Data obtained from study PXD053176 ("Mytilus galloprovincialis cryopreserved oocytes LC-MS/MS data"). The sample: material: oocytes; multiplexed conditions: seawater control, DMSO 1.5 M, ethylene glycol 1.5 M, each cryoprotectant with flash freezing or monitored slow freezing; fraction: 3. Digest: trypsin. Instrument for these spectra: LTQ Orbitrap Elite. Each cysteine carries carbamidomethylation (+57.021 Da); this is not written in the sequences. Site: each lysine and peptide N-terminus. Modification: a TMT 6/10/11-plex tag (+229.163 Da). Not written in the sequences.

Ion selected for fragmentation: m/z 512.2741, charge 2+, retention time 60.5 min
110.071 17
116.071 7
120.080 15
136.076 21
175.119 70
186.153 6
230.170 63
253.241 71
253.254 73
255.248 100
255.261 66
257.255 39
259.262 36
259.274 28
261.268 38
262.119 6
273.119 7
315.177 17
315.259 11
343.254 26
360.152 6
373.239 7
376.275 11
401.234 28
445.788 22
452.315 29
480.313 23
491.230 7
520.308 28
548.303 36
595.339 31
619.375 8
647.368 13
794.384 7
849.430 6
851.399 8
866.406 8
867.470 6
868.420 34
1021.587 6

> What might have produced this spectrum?
GNFVSDR
Reliability: 95%
Not ruled out: none

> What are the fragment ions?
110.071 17 ?
116.071 7 ?
120.080 15 immonium F
136.076 21 ?
175.119 70 y1
186.153 6 ?
230.170 63 intact tag
253.241 71 ?
253.254 73 ?
255.248 100 ?
255.261 66 ?
257.255 39 ?
259.262 36 ?
259.274 28 ?
261.268 38 ?
262.119 6 ?
273.119 7 y2-17
315.177 17 ?
315.259 11 ?
343.254 26 ?
360.152 6 y3-17
373.239 7 a2
376.275 11 ?
401.234 28 b2
445.788 22 ?
452.315 29 ?
480.313 23 ?
491.230 7 ?
520.308 28 a3
548.303 36 b3
595.339 31 ?
619.375 8 a4
647.368 13 b4
794.384 7 ?
849.430 6 b6
851.399 8 ?
866.406 8 ?
867.470 6 ?
868.420 34 ?
1021.587 6 ?

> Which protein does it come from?
carbonyl reductase (NADPH) (MGAL_10B091063, A0A8B6C6B5), residues 265 to 271.

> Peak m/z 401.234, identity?
The peak at m/z 401.234 belongs to b2, i.e. the first 2 residues (GN), charge 1+.

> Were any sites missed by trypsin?
Missed sites: 0.

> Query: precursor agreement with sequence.
The calculated m/z comes out at 512.2747, for an error of -1.1 ppm.